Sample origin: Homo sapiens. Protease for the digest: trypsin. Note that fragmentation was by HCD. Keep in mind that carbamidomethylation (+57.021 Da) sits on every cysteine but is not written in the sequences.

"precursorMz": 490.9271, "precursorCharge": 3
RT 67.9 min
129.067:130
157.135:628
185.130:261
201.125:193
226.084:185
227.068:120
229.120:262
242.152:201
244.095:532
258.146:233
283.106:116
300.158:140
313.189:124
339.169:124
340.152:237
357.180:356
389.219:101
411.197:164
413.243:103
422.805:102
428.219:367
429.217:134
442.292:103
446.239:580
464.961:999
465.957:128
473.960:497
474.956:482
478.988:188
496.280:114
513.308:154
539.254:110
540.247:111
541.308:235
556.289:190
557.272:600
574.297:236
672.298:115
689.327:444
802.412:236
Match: ALQDLQLDQGNQK
Conf.: confident, 99%
Modifications: none | Molecular formula: C61H103N19O23 | Explained intensity: 60% | Backbone bonds with an ion: 9 of 12 | Protein: Leucine zipper transcription factor-like protein 1 (LZTFL1, Q9NQ48) | Position in protein: 188-200 | Organism: Homo sapiens | Measured neutral mass: 1469.759 Da
Assigned peaks:
389.219 y3
446.239 y4
574.297 y5
689.327 y6
802.412 y7
185.130 b2
313.189 b3
428.219 b4
541.308 b5
258.146 y2-NH3
429.217 y4-NH3
557.272 y5-NH3
672.298 y6-NH3
411.197 b4-NH3
157.135 a2
513.308 a5
201.125 internal-DL-CO
229.120 internal-DL
242.152 internal-LQ
244.095 internal-QD
357.180 internal-LQD